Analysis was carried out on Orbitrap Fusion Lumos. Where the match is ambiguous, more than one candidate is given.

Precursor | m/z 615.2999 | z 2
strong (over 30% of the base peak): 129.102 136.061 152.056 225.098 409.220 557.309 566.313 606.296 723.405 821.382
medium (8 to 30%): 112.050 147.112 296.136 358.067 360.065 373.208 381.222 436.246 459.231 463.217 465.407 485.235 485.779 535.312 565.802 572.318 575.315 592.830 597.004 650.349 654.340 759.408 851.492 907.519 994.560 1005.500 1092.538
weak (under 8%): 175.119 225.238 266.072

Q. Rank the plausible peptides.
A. HSAIPLGT[Phospho]PEK (prob. 99%)

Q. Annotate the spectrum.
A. 129.10 [y(1)-H2O], 147.11 [y(1)], 225.10 [b(2)], 296.14 [b(3)], 373.21 [y(3)], 381.22 [a(4)], 409.22 [b(4)], 566.31 [p-H3PO4(2+)], 606.30 [p-H2O(2+)], 723.41 [y(7)-H3PO4], 759.41 [b(8)-H3PO4], 821.38 [y(7)], 907.52 [y(9)-H3PO4], 994.56 [y(10)-H3PO4], 1005.50 [y(9)], 1092.54 [y(10)]

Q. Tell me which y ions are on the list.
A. y1, y3, y7, y9 and y10.